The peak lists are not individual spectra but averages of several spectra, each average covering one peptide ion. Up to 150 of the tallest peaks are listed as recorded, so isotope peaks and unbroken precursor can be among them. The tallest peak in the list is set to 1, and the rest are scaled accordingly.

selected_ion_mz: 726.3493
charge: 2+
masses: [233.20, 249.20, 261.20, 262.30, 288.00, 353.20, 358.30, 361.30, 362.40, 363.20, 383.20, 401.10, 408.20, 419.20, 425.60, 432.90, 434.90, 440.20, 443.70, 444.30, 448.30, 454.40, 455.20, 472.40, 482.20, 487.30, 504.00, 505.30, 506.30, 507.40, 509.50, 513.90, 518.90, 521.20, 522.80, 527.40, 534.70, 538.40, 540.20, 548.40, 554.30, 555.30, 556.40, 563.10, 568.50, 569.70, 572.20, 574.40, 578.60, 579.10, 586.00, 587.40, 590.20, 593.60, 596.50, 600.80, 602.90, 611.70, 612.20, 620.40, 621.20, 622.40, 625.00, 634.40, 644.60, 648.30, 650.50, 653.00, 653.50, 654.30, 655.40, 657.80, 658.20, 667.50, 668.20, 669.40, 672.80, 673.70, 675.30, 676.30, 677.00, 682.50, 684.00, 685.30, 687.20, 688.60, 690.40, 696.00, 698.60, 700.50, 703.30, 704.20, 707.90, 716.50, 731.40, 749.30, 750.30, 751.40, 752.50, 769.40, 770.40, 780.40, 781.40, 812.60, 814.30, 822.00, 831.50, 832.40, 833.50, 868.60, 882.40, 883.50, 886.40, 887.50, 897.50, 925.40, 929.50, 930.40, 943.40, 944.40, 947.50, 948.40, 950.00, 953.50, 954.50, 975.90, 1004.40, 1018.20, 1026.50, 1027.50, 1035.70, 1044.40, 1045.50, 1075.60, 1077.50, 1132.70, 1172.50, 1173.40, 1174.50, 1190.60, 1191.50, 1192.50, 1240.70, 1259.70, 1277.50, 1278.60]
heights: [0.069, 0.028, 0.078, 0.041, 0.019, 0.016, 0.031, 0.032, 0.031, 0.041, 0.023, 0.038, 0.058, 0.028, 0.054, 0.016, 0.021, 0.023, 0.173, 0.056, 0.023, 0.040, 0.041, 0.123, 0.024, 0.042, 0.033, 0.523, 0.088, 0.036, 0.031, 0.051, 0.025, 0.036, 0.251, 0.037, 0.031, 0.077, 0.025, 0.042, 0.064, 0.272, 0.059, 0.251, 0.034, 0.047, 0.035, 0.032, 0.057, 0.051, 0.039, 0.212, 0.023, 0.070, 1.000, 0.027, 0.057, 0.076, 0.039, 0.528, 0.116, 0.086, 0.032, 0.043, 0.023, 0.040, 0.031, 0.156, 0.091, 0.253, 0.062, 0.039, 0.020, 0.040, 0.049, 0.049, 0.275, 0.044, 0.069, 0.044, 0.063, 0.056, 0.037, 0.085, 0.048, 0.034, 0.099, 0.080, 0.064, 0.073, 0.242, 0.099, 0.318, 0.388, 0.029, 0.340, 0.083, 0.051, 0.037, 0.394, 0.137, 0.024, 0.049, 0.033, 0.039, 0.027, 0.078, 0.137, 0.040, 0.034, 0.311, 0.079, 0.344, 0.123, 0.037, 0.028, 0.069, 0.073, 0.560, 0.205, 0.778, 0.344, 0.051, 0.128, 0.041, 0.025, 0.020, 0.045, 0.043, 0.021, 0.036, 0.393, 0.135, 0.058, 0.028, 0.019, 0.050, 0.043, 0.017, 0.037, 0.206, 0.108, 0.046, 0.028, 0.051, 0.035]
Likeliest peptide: FLFTGHEDGSVSR (99%)
Monoisotopic mass: 1450.6841 Da
Intensity explained: 52%
Backbone bonds with an ion: 12 of 12
Protein: Eukaryotic translation initiation factor 3 subunit I (sum1, P79083)
Position in protein: 161-173
Assigned peaks: 596.50 (y11²⁺), 947.50 (b8), 943.40 (y9), 620.40 (y6), 505.30 (y5), 1044.40 (y10), 948.40 (b8+i), 886.40 (y8), 749.30 (y7), 522.80 (y10²⁺), 703.30 (b6), 1191.50 (y11), 944.40 (y9+i), 443.70 (y8²⁺), 653.00 (y12²⁺), 832.40 (b7), 1045.50 (y10+i), 472.40 (y9²⁺), 887.50 (y8+i), 1192.50 (y11+i), 704.20 (b6+i), 506.30 (y5+i), 685.30 (b6-H2O), 750.30 (y7+i), 261.20 (b2), 233.20 (a2), 929.50 (b8-H2O), 408.20 (b3), 1277.50 (b12), 1172.50 (b11-H2O), 1173.40 (b11-H2O+i), 487.30 (y5-H2O), 833.50 (b7+i), 1190.60 (b11), 1278.60 (b12+i), 361.30 (y3), 925.40 (y9-H2O), 448.30 (y4), 1004.40 (b9)

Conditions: organism=Schizosaccharomyces pombe. Fragmentation by CID. Expect fragment mass errors of up to 0.5 m/z.